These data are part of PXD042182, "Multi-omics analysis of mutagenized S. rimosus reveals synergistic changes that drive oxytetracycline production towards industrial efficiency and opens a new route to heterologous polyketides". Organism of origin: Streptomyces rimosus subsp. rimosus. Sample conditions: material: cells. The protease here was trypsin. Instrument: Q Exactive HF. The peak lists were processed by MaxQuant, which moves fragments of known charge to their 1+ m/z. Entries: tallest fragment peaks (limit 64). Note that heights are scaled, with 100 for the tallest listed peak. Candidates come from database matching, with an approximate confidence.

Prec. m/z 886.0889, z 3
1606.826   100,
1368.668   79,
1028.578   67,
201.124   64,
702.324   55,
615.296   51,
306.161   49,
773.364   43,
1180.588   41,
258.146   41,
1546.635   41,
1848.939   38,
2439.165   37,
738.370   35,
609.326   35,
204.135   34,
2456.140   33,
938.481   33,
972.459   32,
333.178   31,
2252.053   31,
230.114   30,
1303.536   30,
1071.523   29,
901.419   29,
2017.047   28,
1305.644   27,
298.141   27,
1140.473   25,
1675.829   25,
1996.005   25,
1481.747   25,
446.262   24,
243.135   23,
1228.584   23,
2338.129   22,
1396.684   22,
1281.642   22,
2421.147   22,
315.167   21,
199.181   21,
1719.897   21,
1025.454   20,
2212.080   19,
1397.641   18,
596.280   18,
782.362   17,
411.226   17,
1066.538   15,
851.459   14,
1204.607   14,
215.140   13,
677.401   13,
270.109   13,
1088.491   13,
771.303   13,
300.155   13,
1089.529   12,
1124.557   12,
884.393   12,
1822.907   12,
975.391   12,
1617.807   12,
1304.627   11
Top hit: SLGFDENAFGHISTGGGASLEYLEGK
Confidence in the match: 99%
Intensity explained: 36% | Source protein: Phosphoglycerate kinase (pgk, A0ABY3ZB14) | Protein positions: 368-393 | Order taken from the database: S1-L2, D5-A8, G10-H11, G17-A18, G25-K26
Peak assignments:
1606.826   100 "?",
1368.668   79 "y(14)",
1028.578   67 "?",
201.124   64 "b(2)",
702.324   55 "?",
615.296   51 "?",
306.161   49 "?",
773.364   43 "?",
1180.588   41 "y(12)",
258.146   41 "b(3)",
1546.635   41 "?",
1848.939   38 "?",
2439.165   37 "?",
738.370   35 "y(6)",
609.326   35 "y(5)",
204.135   34 "y(2)",
2456.140   33 "y(24)",
938.481   33 "y(8)",
972.459   32 "?",
333.178   31 "y(3)",
2252.053   31 "y(22)",
230.114   30 "?",
1303.536   30 "?",
1071.523   29 "?",
901.419   29 "?",
2017.047   28 "?",
1305.644   27 "?",
298.141   27 "?",
1140.473   25 "?",
1675.829   25 "y(17)",
1996.005   25 "?",
1481.747   25 "y(15)",
446.262   24 "y(4)",
243.135   23 "?",
1228.584   23 "y(24)(2+)",
2338.129   22 "?",
1396.684   22 "?",
1281.642   22 "y(13)",
2421.147   22 "?",
315.167   21 "y(3)-H2O",
199.181   21 "?",
1719.897   21 "?",
1025.454   20 "?",
2212.080   19 "?",
1397.641   18 "?",
596.280   18 "?",
782.362   17 "?",
411.226   17 "?",
1066.538   15 "y(10)",
851.459   14 "y(7)",
1204.607   14 "?",
215.140   13 "?",
677.401   13 "?",
270.109   13 "?",
1088.491   13 "?",
771.303   13 "?",
300.155   13 "internal LEG",
1089.529   12 "?",
1124.557   12 "?",
884.393   12 "?",
1822.907   12 "y(18)",
975.391   12 "?",
1617.807   12 "?",
1304.627   11 "?"